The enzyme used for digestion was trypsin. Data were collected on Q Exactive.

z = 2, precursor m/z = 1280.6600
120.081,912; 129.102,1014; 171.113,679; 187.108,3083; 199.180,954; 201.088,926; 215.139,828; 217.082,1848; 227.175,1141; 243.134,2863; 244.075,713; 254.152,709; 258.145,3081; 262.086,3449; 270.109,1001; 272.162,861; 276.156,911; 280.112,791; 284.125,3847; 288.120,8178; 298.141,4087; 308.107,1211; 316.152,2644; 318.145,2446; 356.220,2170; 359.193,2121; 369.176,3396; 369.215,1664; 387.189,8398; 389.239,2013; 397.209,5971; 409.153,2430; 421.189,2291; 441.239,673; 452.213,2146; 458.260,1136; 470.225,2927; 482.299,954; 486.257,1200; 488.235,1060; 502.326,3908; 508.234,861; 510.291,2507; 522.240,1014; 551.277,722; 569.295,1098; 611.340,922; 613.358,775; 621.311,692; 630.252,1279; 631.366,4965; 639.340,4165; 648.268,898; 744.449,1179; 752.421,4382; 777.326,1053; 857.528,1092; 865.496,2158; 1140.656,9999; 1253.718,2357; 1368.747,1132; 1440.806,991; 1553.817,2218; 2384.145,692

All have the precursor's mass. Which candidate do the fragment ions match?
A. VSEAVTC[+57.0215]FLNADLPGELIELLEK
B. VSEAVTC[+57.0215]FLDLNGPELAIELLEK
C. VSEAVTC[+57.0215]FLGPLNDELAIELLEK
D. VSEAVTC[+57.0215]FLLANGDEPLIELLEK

A
Ion matches (b and y): 14 for A, 10 for B, 10 for C and 11 for D.

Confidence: 99%
Annotation:
120.081	imm(F)
129.102	y1-H2O
171.113	int. AV
187.108	b2
199.180	int. LI-CO
201.088	int. EA
215.139	int. EL-CO
217.082	int. SE
227.175	int. LI
243.134	int. EL
244.075	int. TC[+57.0215]-H2O
254.152	int. AVT-H2O
258.145	y2-H2O
262.086	int. TC[+57.0215]
270.109	int. SEA-H2O
272.162	int. AVT
276.156	y2
280.112	int. C[+57.0215]F-CO
284.125	int. PGE
288.120	int. SEA
298.141	b3-H2O
308.107	int. C[+57.0215]F
316.152	b3
356.220	int. ELI
359.193	a4
369.176	b4-H2O
387.189	b4
389.239	y3
397.209	int. ADLP
409.153	int. TC[+57.0215]F
421.189	int. C[+57.0215]FL
458.260	a5
486.257	b5
502.326	y4
510.291	int. PGELI
522.240	int. TC[+57.0215]FL
569.295	b6-H2O
613.358	y5-H2O
631.366	y5
639.340	int. PGELIE
744.449	y6
857.528	y7
1140.656	y10
1253.718	y11
1368.747	y12
1553.817	y14